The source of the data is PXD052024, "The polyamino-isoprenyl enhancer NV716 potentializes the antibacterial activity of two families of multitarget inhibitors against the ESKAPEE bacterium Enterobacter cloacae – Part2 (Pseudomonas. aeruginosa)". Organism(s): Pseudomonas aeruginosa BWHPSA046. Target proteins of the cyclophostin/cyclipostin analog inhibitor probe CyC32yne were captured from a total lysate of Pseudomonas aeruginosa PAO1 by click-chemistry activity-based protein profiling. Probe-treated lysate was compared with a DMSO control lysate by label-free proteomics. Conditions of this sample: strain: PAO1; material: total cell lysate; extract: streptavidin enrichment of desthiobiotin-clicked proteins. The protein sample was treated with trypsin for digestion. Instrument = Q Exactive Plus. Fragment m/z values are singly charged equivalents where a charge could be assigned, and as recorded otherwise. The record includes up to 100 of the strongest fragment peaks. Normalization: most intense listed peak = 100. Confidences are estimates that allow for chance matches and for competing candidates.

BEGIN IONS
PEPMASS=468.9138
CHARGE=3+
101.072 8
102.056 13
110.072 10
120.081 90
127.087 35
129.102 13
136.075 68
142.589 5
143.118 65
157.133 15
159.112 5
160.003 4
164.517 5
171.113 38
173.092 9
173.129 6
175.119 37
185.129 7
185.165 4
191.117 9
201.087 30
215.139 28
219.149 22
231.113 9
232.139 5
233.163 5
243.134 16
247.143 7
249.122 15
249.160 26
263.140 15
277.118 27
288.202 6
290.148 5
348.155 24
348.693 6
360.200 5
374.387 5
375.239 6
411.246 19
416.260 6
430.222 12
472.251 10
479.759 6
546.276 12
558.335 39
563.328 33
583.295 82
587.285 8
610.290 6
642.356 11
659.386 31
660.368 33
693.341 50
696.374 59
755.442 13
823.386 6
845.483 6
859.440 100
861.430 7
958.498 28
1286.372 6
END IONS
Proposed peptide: VAEFVYLGDHVR
Reliability: very strong, 99%
Modifications: none
Formula: C65H97N17O18
Error: -0.1 ppm
Explained intensity: 58%
Precursor neutral mass: 1403.720 Da
Stretches of unproven order: V1-A2, E3-F4, G8-D9, H10-V11
Peak assignments: 102.056 is imm E; 110.072 is imm H; 120.081 is imm F; 136.075 is imm Y; 143.118 is a2; 171.113 is b2; 173.092 is internal AE-CO; 175.119 is y1; 201.087 is internal AE; 219.149 is internal FV-CO; 247.143 is internal FV; 249.122 is internal EF-CO; 263.140 is internal VY; 277.118 is internal EF; 348.155 is internal AEF; 348.693 is y6++; 411.246 is y3; 430.222 is y7++; 479.759 is y8++; 583.295 is y5; 696.374 is y6; 859.440 is y7